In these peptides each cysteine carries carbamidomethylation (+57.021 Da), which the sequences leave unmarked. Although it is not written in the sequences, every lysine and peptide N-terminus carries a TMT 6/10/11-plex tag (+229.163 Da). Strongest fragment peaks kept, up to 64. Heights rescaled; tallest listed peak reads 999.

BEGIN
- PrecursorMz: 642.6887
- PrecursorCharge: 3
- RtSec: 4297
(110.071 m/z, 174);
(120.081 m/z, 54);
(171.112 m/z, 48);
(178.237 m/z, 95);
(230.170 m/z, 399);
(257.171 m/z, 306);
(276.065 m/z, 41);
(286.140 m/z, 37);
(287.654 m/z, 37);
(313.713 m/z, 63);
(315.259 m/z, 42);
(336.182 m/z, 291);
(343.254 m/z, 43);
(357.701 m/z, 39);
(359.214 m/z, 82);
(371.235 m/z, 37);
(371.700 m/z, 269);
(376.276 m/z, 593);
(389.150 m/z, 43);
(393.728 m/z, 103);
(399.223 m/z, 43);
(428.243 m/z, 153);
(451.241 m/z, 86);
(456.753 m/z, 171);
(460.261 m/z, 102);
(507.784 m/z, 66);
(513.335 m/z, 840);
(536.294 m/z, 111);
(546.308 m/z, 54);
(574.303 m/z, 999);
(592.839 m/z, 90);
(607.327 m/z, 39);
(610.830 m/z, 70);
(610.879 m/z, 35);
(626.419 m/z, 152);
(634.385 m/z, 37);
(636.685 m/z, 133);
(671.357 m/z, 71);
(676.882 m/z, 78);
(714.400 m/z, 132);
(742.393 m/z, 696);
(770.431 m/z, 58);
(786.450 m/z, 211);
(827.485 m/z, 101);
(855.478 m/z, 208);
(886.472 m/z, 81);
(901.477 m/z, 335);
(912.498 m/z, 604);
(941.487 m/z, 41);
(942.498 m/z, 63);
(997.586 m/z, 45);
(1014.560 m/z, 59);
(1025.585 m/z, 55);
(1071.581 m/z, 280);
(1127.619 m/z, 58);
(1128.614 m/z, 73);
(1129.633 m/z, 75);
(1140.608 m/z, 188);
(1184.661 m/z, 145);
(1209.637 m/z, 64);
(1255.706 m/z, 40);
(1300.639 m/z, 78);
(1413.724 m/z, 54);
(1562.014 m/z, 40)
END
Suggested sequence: ETNPALGIDCLHK - 99%
Mods: only the fixed ones | Explained intensity: 80% | Cleavages seen: 12 of 12 | Measured neutral mass: 1925.044 Da | Stretches of unproven order: none
What each peak is:
H immonium 110.071
internal-LG 171.112
cleaved tag 230.170
y2^2 257.171
internal-DC 276.065
internal-GID 286.140
y3^2 313.713
b1 359.214
y1 376.276
internal-IDC 389.150
y4^2 393.728
internal-LGID 399.223
y5^2 451.241
b2 460.261
y6^2 507.784
y2 513.335
y7^2 536.294
a3 546.308
b3 574.303
y8^2 592.839
y3 626.419
precursor-18^3 636.685
b4 671.357
y10^2 676.882
a5 714.400
b5 742.393
y4 786.450
a6 827.485
b6 855.478
y5 901.477
b7 912.498
a8 997.586
y6 1014.560
b8 1025.585
y7 1071.581
b9 1140.608
y8 1184.661
y9 1255.706
b10 1300.639
b11 1413.724

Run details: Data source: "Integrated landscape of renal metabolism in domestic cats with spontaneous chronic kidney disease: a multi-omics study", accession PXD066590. Biological source: Felis catus. Recorded for this sample: material: kidney medulla. The proteins were cleaved with trypsin. MS/MS acquired on Orbitrap Fusion Lumos.